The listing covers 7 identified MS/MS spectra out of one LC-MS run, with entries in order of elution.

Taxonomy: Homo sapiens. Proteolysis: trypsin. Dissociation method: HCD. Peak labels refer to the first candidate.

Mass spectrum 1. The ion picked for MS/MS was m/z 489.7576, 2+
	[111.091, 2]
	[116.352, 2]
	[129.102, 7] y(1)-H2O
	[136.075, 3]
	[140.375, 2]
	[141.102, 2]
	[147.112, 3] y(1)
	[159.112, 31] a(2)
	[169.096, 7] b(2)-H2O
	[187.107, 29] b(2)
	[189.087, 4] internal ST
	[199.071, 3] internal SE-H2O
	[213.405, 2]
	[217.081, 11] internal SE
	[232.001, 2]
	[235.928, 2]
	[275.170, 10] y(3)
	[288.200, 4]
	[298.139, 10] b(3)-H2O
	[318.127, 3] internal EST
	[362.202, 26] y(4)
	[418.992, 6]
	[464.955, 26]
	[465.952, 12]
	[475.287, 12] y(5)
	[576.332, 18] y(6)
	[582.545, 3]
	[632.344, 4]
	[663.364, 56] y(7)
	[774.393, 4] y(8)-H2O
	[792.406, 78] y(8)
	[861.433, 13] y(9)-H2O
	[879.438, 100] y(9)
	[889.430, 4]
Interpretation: VSESTISGAK
Certainty: 0.99
Chemical formula: C40H71N11O17
Theoretical neutral mass: 977.5029 Da
Precursor error: -2.3 ppm

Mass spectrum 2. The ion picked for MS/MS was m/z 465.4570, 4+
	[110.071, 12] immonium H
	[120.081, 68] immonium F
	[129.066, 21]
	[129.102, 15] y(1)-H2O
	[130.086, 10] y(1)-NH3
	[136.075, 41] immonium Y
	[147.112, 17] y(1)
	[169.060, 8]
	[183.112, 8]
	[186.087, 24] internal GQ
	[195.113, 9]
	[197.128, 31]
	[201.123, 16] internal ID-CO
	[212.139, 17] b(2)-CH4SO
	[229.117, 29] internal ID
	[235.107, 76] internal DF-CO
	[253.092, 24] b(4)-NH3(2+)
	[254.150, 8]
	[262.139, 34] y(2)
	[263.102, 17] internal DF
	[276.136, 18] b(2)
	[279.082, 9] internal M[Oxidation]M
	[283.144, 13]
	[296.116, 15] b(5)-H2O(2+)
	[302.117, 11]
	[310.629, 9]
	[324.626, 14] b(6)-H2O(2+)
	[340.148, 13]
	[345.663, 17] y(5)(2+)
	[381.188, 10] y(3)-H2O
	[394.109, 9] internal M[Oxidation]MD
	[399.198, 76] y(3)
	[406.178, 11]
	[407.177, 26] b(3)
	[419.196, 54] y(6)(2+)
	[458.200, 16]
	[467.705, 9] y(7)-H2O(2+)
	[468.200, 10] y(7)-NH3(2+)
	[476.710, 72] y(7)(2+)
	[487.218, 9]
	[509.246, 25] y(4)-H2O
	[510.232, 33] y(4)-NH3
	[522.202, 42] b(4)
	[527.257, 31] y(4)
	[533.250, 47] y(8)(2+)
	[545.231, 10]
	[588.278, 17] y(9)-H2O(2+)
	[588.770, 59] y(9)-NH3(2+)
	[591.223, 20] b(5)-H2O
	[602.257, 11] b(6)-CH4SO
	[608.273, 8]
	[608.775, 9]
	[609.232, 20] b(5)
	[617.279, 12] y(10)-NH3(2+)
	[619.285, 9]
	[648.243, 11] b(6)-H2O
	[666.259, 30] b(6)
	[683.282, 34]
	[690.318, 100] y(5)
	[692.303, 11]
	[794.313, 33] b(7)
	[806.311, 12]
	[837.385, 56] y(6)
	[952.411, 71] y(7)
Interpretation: KM[Oxidation]MDSGQIDFYQHDK
Certainty: 0.85
Runners-up: KMM[Oxidation]DSGQIDFYQHDK (0.10)
Same sequence; the site is what is uncertain.
Chemical formula: C79H119N21O27S2
Theoretical neutral mass: 1857.8026 Da
Precursor error: -2.0 ppm

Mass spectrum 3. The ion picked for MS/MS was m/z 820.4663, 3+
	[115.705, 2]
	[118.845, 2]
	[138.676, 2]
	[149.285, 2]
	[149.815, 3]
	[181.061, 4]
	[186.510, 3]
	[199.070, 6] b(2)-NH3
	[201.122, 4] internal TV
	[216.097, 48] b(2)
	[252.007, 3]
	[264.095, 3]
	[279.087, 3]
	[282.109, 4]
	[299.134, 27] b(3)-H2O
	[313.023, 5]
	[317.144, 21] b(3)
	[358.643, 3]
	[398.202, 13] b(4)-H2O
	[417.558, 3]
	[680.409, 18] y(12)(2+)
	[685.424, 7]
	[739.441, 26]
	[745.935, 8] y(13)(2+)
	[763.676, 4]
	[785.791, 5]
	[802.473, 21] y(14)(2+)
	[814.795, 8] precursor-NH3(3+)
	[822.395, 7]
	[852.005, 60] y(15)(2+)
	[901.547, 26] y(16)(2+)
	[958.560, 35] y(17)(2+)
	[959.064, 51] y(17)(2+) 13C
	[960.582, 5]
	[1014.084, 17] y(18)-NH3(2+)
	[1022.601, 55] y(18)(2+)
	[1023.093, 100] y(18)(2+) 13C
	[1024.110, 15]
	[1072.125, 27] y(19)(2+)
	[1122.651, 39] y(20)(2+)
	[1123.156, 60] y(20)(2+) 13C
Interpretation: SQTVQNVVLMPVSTPKPPKRPR
Certainty: 0.90
Chemical formula: C108H187N33O30S
Theoretical neutral mass: 2458.3842 Da
Precursor error: -2.9 ppm

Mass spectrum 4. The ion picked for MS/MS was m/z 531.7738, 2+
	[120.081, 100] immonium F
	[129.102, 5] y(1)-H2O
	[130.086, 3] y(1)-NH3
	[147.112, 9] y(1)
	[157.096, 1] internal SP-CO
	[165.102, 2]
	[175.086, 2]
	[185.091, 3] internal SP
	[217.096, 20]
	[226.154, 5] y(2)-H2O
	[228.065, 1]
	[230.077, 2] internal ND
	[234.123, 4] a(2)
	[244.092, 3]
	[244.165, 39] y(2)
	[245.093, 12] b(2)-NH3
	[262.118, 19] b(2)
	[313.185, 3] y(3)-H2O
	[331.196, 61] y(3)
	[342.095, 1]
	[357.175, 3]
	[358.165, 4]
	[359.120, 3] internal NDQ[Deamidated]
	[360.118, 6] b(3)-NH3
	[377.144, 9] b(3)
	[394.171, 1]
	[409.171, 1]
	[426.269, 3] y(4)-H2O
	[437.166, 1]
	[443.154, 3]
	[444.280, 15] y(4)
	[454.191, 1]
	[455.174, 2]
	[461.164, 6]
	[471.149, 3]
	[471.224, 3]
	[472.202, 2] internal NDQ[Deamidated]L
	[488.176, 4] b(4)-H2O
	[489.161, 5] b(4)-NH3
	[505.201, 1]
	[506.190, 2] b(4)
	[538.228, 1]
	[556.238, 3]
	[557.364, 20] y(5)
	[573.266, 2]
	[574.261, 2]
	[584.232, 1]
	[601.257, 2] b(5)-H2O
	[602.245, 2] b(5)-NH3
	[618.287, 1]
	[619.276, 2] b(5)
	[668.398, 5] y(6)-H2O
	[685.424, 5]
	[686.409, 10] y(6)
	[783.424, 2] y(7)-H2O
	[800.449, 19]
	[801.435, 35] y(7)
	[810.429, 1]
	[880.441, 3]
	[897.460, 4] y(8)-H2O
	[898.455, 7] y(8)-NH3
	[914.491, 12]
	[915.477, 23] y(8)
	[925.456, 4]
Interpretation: FNDQ[Deamidated]LISPK
Certainty: 0.99
Chemical formula: C48H75N11O16
Theoretical neutral mass: 1061.5393 Da
Precursor error: -5.9 ppm

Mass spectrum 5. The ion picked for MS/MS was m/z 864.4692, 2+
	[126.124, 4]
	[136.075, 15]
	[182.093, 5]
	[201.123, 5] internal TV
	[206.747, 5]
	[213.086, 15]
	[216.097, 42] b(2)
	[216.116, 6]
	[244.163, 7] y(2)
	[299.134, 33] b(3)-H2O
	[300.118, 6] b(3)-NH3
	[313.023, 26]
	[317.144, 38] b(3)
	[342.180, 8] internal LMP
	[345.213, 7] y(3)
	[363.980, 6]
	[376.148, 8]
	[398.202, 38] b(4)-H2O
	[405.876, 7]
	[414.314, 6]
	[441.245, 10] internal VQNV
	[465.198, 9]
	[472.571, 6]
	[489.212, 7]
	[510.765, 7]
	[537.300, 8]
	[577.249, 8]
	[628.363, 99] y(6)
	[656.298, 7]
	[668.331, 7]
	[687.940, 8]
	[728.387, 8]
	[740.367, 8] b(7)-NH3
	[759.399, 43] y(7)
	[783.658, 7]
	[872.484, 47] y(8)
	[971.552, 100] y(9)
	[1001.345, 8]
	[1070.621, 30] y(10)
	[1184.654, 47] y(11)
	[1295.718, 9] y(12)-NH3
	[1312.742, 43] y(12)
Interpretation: SQTVQNVVLMPVSTPK
Certainty: 0.99
Chemical formula: C75H130N20O24S
Theoretical neutral mass: 1726.9288 Da
Precursor error: -2.8 ppm

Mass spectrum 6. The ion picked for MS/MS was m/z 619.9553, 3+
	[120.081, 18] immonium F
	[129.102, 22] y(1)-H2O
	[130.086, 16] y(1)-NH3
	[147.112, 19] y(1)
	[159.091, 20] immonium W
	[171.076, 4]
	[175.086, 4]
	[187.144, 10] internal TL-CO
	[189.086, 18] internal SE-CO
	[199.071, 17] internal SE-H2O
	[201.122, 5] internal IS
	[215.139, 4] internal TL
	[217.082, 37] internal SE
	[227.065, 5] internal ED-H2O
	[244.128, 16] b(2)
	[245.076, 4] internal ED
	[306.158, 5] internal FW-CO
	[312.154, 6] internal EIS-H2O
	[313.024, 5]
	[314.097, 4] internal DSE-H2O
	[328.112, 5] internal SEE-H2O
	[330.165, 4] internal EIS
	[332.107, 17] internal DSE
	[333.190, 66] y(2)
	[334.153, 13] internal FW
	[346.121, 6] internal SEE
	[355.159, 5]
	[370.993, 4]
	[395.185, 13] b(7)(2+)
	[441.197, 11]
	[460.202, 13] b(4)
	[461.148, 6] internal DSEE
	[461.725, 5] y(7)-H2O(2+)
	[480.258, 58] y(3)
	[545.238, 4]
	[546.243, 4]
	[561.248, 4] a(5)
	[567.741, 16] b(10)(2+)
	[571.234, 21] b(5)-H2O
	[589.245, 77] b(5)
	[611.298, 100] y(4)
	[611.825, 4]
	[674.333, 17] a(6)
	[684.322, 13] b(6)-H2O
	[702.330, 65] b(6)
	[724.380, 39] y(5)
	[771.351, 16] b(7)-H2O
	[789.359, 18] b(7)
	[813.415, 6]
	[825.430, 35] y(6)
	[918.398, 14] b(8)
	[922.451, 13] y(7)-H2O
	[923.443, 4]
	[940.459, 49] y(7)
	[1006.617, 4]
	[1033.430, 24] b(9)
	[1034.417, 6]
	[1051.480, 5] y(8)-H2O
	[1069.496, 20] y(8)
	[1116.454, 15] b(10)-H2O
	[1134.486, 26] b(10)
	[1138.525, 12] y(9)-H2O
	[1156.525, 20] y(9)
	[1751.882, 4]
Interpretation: KDSEEISEDTLMFWK
Certainty: 0.99
Chemical formula: C82H124N18O29S
Theoretical neutral mass: 1856.8502 Da
Precursor error: -3.3 ppm

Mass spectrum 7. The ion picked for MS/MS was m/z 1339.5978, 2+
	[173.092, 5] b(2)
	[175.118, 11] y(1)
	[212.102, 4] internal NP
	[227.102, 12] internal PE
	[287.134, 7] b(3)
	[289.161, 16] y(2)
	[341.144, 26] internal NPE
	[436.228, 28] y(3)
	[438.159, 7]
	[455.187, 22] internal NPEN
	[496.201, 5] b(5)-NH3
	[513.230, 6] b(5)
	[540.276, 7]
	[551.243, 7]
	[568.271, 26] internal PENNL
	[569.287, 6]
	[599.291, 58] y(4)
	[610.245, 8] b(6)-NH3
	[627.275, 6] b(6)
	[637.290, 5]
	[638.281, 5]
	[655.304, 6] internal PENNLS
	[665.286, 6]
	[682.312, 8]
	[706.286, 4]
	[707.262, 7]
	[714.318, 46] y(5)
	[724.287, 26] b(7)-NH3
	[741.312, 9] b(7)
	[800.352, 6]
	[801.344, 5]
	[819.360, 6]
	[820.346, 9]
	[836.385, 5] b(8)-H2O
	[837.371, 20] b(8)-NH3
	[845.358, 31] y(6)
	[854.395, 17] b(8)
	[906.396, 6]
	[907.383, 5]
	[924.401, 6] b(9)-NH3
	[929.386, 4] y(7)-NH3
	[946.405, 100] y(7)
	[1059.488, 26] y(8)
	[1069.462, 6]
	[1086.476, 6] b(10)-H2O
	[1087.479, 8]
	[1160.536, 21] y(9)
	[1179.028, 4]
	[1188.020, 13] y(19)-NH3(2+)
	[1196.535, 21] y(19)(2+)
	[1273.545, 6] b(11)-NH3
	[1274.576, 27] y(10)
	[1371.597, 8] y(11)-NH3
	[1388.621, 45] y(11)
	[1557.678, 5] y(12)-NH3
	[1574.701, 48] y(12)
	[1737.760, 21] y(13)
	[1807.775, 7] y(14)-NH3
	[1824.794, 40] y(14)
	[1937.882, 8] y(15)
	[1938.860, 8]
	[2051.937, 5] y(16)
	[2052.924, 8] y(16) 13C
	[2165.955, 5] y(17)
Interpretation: TANPENNLSYWNNTITMDYFNR
Certainty: 0.99
Chemical formula: C117H168N32O39S
Theoretical neutral mass: 2677.1867 Da
Precursor error: -2.1 ppm